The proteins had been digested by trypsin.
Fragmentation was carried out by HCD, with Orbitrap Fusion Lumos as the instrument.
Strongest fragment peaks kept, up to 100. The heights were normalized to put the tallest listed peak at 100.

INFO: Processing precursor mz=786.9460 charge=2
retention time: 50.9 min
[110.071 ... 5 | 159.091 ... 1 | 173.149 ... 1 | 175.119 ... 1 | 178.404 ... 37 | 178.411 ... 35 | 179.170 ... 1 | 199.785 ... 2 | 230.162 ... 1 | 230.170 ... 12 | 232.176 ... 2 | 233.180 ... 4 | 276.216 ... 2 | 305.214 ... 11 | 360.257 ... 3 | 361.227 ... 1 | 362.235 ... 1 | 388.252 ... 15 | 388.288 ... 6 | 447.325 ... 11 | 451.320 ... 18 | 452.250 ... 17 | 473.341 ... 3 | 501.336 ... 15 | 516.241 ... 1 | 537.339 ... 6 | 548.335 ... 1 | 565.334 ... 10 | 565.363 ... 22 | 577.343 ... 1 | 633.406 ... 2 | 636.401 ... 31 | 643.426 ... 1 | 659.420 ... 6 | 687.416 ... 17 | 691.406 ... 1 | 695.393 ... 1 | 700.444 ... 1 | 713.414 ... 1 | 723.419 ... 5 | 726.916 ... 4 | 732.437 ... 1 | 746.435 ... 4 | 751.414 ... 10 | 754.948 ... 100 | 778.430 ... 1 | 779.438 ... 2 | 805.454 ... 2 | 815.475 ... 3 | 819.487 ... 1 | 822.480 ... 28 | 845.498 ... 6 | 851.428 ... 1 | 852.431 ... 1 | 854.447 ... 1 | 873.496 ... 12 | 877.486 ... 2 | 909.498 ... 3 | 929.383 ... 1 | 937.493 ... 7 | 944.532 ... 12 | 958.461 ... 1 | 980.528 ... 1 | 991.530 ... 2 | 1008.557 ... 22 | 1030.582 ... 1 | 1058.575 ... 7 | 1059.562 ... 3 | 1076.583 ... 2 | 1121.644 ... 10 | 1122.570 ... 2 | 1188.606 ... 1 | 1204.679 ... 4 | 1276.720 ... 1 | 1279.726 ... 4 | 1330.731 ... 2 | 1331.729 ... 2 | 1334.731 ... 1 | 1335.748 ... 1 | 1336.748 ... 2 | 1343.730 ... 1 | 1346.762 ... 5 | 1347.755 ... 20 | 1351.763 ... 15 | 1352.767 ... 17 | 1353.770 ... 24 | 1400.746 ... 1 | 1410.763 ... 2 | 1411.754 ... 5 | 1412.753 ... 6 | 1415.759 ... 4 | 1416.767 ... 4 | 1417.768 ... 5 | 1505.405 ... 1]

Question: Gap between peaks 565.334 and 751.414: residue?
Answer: A difference of 186.080 is observed; it matches tryptophan (W), residue mass 186.079.

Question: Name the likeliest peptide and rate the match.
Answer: (tmtpro)-M(ox)IWWANK(tmtpro)
Certainty: near certain

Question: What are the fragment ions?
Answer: immonium W = 159.091 | intact tag = 305.214 | y1 = 451.320 | b1 = 452.250 | b2-CH4SO = 501.336 | a2 = 537.339 | y2-NH3 = 548.335 | b2 = 565.334 | y2 = 565.363 | y3 = 636.401 | b3-CH4SO = 687.416 | a3 = 723.419 | b3 = 751.414 | precursor-CH4SO++ = 754.948 | precursor-NH3++ = 778.430 | y4-NH3 = 805.454 | y4 = 822.480 | b4-CH4SO = 873.496 | a4 = 909.498 | b4 = 937.493 | b5-CH4SO = 944.532 | y5-NH3 = 991.530 | y5 = 1008.557 | b6-CH4SO = 1058.575 | y6 = 1121.644 | b6 = 1122.570

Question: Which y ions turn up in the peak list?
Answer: y1, y2, y3, y4, y5 and y6.

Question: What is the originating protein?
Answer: Stalled ribosome sensor GCN1 (GCN1, Q92616), residues 2573 to 2579.